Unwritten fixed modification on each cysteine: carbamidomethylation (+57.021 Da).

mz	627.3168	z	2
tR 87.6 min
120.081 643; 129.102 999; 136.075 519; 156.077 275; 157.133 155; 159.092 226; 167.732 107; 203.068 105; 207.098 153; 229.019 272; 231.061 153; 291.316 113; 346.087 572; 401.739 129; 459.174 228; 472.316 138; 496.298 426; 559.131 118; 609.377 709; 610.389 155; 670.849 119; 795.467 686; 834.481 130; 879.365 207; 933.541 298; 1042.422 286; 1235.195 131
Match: DDDLWIALRH
Estimated confidence: confident
Modifications: none
Precursor mass error: -0.8 ppm
Backbone bonds with an ion: 6 of 9
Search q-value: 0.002
From protein: Syntaxin-binding protein 1 (STXBP1, P61764)
Precursor neutral mass: 1252.619 Da
Specificity: one end was not made by the enzyme
Residues whose order the peaks leave open: A7-R9
Fragment assignments: {"y1": 156.077, "y4": 496.298, "y5": 609.377, "y6": 795.467, "b2": 231.061, "b3": 346.087, "b4": 459.174, "a2": 203.068, "imm(W)": 159.092}

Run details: The sample was taken from Homo sapiens. Recorded for this sample: material: frontal cortex; clinical group: Alzheimer's disease. For digestion, Lys-N was used. The peptide ions were fragmented by HCD; the mass spectrometer was Orbitrap Eclipse.